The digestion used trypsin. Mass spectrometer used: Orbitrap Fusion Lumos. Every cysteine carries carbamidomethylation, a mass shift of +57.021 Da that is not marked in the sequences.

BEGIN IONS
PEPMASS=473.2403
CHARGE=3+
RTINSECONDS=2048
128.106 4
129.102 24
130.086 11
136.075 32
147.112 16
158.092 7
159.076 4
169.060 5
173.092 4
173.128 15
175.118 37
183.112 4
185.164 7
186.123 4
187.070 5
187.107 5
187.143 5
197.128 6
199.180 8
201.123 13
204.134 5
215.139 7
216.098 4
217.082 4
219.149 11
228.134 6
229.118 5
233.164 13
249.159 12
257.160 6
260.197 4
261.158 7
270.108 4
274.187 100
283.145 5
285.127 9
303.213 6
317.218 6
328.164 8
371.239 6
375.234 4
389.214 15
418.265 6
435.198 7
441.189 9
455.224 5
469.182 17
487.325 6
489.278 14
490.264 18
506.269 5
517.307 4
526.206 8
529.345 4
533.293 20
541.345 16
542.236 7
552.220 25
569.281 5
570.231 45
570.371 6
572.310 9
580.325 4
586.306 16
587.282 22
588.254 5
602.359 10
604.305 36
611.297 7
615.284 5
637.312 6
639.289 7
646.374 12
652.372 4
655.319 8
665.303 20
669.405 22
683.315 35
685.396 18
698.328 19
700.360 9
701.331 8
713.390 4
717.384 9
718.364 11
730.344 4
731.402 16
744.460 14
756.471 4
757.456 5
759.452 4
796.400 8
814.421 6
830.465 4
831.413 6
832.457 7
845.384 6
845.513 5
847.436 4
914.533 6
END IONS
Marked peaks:
* 175.118 = y1
* 274.187 = y2
* 389.214 = y3
* 490.264 = y4
* 604.305 = y5
* 717.384 = y6
* 830.465 = y7
* 187.070 = b2
* 701.331 = b6
* 814.421 = b7
* 158.092 = y1-NH3
* 257.160 = y2-NH3
* 587.282 = y5-NH3
* 700.360 = y6-NH3
* 169.060 = b2-H2O
* 469.182 = b4-H2O
* 570.231 = b5-H2O
* 683.315 = b6-H2O
* 796.400 = b7-H2O
* 159.076 = a2
* 136.075 = imm. Y
Peptide call: EGYHTLLNTDVR 0.99
Modified residues: none
Precursor mass error: -0.5 ppm
Residues whose order the peaks leave open: E1-G2, Y3-T5